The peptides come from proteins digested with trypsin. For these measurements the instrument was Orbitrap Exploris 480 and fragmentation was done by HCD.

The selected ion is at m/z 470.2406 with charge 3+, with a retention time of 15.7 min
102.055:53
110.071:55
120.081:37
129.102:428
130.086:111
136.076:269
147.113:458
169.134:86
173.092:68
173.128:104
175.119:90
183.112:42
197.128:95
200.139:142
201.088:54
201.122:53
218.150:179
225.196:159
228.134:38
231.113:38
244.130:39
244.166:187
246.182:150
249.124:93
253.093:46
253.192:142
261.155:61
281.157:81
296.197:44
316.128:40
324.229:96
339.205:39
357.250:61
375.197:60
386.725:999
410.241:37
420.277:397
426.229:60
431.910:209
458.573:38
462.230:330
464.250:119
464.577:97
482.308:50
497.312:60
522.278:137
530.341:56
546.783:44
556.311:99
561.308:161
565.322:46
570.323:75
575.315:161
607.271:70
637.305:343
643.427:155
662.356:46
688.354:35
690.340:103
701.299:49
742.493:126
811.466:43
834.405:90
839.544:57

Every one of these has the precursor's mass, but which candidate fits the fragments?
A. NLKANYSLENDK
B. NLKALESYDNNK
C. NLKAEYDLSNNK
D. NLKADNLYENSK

Answer C: NLKAEYDLSNNK.

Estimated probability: 99%
Peaks accounted for: {"102.055": "Imm-E", "129.102": "y1-H2O", "130.086": "y1-NH3", "136.076": "Imm-Y", "147.113": "y1", "200.139": "a2", "228.134": "b2", "244.130": "y2-NH3", "261.155": "y2", "339.205": "b3-NH3", "375.197": "y3", "410.241": "b4-NH3", "462.230": "y4", "556.311": "b5", "575.315": "y5", "690.340": "y6", "834.405": "b7"}